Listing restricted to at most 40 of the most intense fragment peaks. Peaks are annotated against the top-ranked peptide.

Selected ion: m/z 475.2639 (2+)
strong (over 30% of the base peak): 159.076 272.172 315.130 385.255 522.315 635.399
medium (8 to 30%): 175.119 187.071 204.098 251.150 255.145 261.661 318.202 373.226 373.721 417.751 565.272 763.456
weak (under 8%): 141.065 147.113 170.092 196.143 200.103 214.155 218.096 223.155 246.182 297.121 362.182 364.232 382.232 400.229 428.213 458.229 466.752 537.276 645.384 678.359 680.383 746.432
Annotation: 159.076 = a2, 175.119 = y1, 187.071 = b2, 200.103 = AQ internal, 223.155 = IH-CO internal, 251.150 = IH internal, 255.145 = y2-NH3, 261.661 = y4 2+, 272.172 = y2, 297.121 = b3-H2O, 315.130 = b3, 318.202 = y5 2+, 364.232 = IHI internal, 373.721 = y6-NH3 2+, 382.232 = y6 2+, 385.255 = y3, 417.751 = y7 2+, 428.213 = b4, 466.752 = precursor-NH3 2+, 522.315 = y4, 537.276 = a5, 565.272 = b5, 635.399 = y5, 678.359 = b6, 746.432 = y6-NH3, 763.456 = y6
Plausible peptides:
1. DAQIHIPR (prob. 99%)
PTMs: none; Elemental formula: C41H68N14O12; Theoretical neutral mass: 948.5141 Da; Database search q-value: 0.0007; Peptide ends: one end was not made by the enzyme

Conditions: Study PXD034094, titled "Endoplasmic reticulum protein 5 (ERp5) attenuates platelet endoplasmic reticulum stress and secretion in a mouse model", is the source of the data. Material from Mus musculus was analysed. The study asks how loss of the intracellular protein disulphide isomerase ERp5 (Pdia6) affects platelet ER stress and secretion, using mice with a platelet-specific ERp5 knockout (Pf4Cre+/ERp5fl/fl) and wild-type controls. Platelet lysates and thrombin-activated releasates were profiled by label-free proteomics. Experimental condition: genotype: wild type; material: platelet releasate; treatment: thrombin 0.5 U/ml; time: 5 min; sex: male. Proteolysis was carried out with trypsin. Mass spectrometer: Q Exactive HF. Fragmentation method: HCD.